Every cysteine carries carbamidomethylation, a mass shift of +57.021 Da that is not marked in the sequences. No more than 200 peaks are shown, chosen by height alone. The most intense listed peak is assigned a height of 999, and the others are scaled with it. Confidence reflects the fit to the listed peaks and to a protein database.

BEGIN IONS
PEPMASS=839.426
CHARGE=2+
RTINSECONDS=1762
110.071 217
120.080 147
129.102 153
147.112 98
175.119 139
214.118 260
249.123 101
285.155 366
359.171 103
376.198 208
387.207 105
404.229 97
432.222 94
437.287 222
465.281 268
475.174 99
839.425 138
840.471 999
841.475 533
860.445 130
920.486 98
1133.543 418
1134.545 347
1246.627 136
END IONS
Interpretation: VNAFLGTDLENTLDR
Reliability: 90%
Alternative assignments: none found
PTMs: none | Molecular formula: C72H116N20O26 | Theoretical neutral mass: 1676.8370 Da | Backbone bonds with an ion: 6 of 14 | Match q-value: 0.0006
Ions assigned: 120.080 is imm(F) | 175.119 is y1 | 214.118 is b2 | 285.155 is b3 | 404.229 is a4 | 432.222 is b4 | 839.425 is prec++ | 860.445 is y7 | 1133.543 is y10 | 1134.545 is y10 isotope | 1246.627 is y11

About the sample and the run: Experimental condition: material: biological traces on historical clothing; extract: SDS-PAGE single band, trypsin digest. The proteins had been digested by trypsin. The measurements were made on Orbitrap Astral.